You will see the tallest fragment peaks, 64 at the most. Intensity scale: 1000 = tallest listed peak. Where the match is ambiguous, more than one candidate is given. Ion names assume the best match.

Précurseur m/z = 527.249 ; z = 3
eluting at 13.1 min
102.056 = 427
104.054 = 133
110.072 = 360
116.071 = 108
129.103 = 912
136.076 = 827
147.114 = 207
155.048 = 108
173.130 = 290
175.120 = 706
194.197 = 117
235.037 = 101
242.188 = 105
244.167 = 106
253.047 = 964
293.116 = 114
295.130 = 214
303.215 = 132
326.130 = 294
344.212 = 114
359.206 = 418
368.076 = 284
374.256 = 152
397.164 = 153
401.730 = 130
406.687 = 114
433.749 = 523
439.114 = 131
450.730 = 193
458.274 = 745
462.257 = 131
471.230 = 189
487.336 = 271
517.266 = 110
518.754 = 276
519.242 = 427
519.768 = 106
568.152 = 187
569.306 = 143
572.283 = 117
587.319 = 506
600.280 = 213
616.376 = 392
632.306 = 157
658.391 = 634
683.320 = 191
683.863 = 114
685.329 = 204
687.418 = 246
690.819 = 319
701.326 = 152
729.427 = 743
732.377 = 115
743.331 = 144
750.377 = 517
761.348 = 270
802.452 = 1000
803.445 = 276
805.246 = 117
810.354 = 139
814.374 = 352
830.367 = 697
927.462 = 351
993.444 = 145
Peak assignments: {"175.12": "y1+", "359.21": "y3+", "458.27": "y4+", "587.32": "y5+", "750.38": "y6+", "471.23": "b4+", "600.28": "b5+", "701.33": "b6+", "830.37": "b7+", "993.44": "b8+", "569.31": "y5-H2O+", "732.38": "y6-H2O+", "683.32": "b6-H2O+", "406.69": "b7-H2O++", "572.28": "a5+", "102.06": "imm E", "136.08": "imm Y"}
Putative peptide: RQGEETEYEVSPR
ID confidence: strong, 90%
Theoretical neutral mass: 1578.7274 Da | Share of listed intensity explained: 33% | Backbone bonds with an ion: 8 of 12 | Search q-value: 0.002 | Protein match: S-layer homology domain-containing protein (SAMN02745219_02941, A0A1M6KQ64) | Observed mass: 1578.725 Da | Residues the ladder does not order: R1-E4, S11-P12
Another precursor seems to contribute: MGHAGAIIER, 2+, precursor 527.78. Ions: b3+ 326.13, b4+ 397.16, y6+ 658.39, y7+ 729.43

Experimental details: The sample was prepared from Desulfofundulus sp. TPOSR. The sample: strain: TPOSR (DSM 110707); genome: GCF_011393055.1; material: cells; treatment: lactate (20 mM) as electron donor; time: mid-exponential phase. The proteins were cleaved with trypsin. Precursors were fragmented using HCD; instrument: Orbitrap Exploris 480.